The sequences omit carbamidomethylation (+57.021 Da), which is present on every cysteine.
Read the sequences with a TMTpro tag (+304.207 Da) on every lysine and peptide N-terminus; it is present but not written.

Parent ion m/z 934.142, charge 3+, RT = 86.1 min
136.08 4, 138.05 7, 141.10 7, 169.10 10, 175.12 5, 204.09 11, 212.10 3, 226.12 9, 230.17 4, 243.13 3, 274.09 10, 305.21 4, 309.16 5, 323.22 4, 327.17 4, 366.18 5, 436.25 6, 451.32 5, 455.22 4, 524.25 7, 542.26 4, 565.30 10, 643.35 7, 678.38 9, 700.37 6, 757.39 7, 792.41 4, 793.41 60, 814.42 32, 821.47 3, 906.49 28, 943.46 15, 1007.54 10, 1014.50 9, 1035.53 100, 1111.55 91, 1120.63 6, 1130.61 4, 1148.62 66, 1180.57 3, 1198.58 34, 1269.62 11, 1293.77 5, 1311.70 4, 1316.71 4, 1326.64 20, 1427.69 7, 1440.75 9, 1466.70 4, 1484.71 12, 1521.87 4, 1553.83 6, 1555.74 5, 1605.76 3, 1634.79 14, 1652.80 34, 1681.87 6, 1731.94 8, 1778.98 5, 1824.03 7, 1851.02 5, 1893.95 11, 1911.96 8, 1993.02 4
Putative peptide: MELDLELPAGTGASPAEGGGPGSGGLR
Assignment confidence: 0.99
Matched intensity: 81%
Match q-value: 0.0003
Source protein: P2R1A-PPP2R2A-interacting phosphatase regulator 1 (Pabir1, Q6AYT4)
Measured neutral mass: 2799.404 Da
Order not fixed by the main ion series: P21-L26
Matched peaks:
mz,ion
141.10,int(PA-CO)
169.10,int(PA)
175.12,y1
212.10,int(GGP)
226.12,int(PAG)
243.13,int(EL)
305.21,whole tag
327.17,int(PAGT)
436.25,b1
455.22,int(PAGTGA)
565.30,b2
643.35,y7
678.38,b3
700.37,y8
757.39,y9
793.41,b4
814.42,y10
906.49,b5
943.46,y11
1007.54,a6
1014.50,y12
1035.53,b6
1111.55,y13
1120.63,a7
1130.61,b7-H2O
1148.62,b7
1180.57,y14-H2O
1198.58,y14
1269.62,y15
1316.71,b9
1326.64,y16
1427.69,y17
1466.70,y18-H2O
1484.71,y18
1555.74,y19
1634.79,y20-H2O
1652.80,y20

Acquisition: The material is from Rattus norvegicus. Recorded for this sample: material: hippocampus; time: young adult (8 weeks old at start); tmt mix: ethanol gavage and water gavage rats; fraction: 18. Digestion was done with trypsin. Spectra from Q Exactive HF.